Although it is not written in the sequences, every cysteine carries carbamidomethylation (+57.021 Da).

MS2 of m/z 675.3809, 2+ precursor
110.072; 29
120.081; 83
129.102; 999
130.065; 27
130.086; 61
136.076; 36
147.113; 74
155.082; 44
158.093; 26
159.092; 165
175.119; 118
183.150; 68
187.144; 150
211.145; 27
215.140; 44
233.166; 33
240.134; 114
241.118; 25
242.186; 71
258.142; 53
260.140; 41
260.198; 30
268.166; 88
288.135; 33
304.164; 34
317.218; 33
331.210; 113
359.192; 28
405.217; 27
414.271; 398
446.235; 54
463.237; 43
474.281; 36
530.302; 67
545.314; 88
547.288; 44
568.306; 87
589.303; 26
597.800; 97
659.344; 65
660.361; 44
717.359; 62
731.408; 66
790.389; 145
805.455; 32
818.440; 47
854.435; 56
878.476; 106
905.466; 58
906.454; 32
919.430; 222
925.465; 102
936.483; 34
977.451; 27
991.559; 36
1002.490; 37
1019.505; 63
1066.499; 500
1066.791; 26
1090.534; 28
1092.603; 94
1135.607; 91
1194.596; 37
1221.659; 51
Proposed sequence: KETLFSVMPGLK (prob. 0.99)
Modified residues: none
Formula: C62H104N14O17S
Calculated mass: 1348.7425 Da
Intensity explained: 45%
Backbone bonds with an ion: 10 of 11
Precursor neutral mass: 1348.747 Da
Peptide ends: one end was not made by the enzyme
Residues whose order the peaks leave open: S6-V7
Ion assignments: 120.081 = F immonium; 129.102 = y1-18; 130.086 = y1-17; 147.113 = y1; 240.134 = b2-18; 241.118 = b2-17; 242.186 = y2-18; 258.142 = b2; 260.198 = y2; 268.166 = int(PGL); 317.218 = y3; 359.192 = b3; 414.271 = y4; 545.314 = y5; 731.408 = y7; 805.455 = b7; 878.476 = y8; 936.483 = b8; 991.559 = y9; 1092.603 = y10; 1221.659 = y11

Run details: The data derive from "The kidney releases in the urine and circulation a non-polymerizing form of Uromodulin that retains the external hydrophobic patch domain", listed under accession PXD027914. Organism: Homo sapiens. Conditions of this sample: material: urine; method: Orbitrap Exploris 480, FAIMS 3 compensation voltages, 180 min gradient. Digestion of the proteins employed trypsin. Fragmentation = HCD.